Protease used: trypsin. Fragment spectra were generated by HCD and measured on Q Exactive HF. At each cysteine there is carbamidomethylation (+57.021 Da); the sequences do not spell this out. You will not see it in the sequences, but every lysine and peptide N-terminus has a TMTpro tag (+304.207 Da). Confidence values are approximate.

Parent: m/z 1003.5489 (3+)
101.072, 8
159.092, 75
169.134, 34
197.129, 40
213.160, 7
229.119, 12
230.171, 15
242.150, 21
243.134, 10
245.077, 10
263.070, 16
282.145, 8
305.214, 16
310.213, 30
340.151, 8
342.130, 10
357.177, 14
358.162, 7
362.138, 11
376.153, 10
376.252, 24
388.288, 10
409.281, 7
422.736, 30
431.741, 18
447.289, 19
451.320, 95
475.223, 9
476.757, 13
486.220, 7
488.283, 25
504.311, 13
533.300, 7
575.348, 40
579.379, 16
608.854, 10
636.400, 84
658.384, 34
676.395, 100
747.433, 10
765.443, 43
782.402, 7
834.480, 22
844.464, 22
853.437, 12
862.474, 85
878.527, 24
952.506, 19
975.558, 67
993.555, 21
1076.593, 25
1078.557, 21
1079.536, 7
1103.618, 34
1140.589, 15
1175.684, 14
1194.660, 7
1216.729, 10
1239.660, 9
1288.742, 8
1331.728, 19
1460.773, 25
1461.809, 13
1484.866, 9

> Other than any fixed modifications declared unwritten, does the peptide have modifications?
Yes, as follows: oxidation on M16.

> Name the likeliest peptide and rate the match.
1) AAGATWIQLDEPVLVM[Oxidation]DLEGQK	0.99

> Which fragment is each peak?
Q immonium: 101.072
W immonium: 159.092
internal-PV-CO: 169.134
internal-PV: 197.129
internal-VL: 213.160
internal-LD: 229.119
internal-IQ: 242.150
internal-LE: 243.134
internal-DE: 245.077
internal-M[Oxidation]D: 263.070
intact tag: 305.214
internal-PVL: 310.213
internal-LDE-H2O: 340.151
internal-DEP: 342.130
internal-QLD: 357.177
internal-LDE: 358.162
internal-VM[Oxidation]D: 362.138
internal-M[Oxidation]DL: 376.153
b1: 376.252
internal-PVLV: 409.281
b2: 447.289
y1: 451.320
internal-LVM[Oxidation]D: 475.223
internal-QLDE: 486.220
b3: 504.311
b4: 575.348
y2: 579.379
y3: 636.400
b5-H2O: 658.384
b5: 676.395
y4-H2O: 747.433
y4: 765.443
a6: 834.480
b6-H2O: 844.464
b6: 862.474
y5: 878.527
b7: 975.558
y6: 993.555
y7-CH4SO: 1076.593
b8: 1103.618
y7: 1140.589
y8: 1239.660
y9-CH4SO: 1288.742
b10: 1331.728
b11: 1460.773
y11-CH4SO: 1484.866

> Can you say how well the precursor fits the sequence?
Using the theoretical m/z of 1003.5468, one obtains an error of +2.1 ppm.

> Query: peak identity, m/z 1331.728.
m/z 1331.728 corresponds to b10, i.e. the first 10 residues (AAGATWIQLD), charge 1+.